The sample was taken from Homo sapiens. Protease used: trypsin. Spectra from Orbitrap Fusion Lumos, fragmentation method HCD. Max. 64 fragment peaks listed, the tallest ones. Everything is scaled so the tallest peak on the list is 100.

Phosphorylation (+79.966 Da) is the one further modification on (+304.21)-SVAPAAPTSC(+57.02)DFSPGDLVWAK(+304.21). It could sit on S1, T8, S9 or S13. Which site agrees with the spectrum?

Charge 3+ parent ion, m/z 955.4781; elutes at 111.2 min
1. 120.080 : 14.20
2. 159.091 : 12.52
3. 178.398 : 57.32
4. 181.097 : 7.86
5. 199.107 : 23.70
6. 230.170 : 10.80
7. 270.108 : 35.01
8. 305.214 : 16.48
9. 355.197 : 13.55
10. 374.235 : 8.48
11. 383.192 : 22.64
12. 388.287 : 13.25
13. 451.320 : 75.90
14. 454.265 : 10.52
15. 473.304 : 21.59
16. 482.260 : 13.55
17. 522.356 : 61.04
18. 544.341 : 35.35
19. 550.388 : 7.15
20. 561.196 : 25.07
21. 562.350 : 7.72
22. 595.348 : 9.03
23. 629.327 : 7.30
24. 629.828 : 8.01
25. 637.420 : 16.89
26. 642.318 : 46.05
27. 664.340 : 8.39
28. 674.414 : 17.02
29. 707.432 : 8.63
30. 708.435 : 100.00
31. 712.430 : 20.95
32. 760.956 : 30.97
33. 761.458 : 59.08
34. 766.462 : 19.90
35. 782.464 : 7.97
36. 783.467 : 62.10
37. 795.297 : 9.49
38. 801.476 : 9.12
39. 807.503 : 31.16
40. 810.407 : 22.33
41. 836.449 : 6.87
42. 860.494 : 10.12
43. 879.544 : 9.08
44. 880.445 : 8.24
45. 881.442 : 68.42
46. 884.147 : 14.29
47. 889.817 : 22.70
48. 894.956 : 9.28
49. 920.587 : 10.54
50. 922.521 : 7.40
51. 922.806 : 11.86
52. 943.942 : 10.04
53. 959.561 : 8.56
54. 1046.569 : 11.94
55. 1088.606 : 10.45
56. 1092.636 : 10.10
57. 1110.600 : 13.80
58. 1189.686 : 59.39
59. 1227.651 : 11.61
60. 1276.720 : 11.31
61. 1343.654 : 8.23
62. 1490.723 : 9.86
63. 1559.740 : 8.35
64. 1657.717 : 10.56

The peptide is (+304.21)-S(+79.97)VAPAAPTSC(+57.02)DFSPGDLVWAK(+304.21); the site is S1. b3 at 642.318, b5 at 810.407 and b6 at 881.442 will fit S1 but will not fit T8. Modification at S1 explains b3 at 642.318, b5 at 810.407 and b6 at 881.442; modification at S9 does not. The modification must be on S1, not on S13, to fit b3 at 642.318, b5 at 810.407 and b6 at 881.442.

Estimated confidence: 99%
Fragment matches: imm(F) (120.080), imm(W) (159.091), internal-PT-H2O (181.097), internal-PT (199.107), internal-PGD (270.108), tag ion (305.214), internal-PGDL (383.192), y1 (451.320), b2-H3PO4 (473.304), internal-PGDLV (482.260), y2 (522.356), b3-H3PO4 (544.341), internal-PTSC(+57.02)D (561.196), y8^2 (595.348), b3 (642.318), y3 (708.435), b5-H3PO4 (712.430), b6-H3PO4 (783.467), y4 (807.503), b5 (810.407), b6 (881.442), y5 (920.587), y7 (1092.636), y8 (1189.686), y9 (1276.720), b11-H3PO4 (1343.654), b12-H3PO4 (1490.723), b13-H2O (1657.717)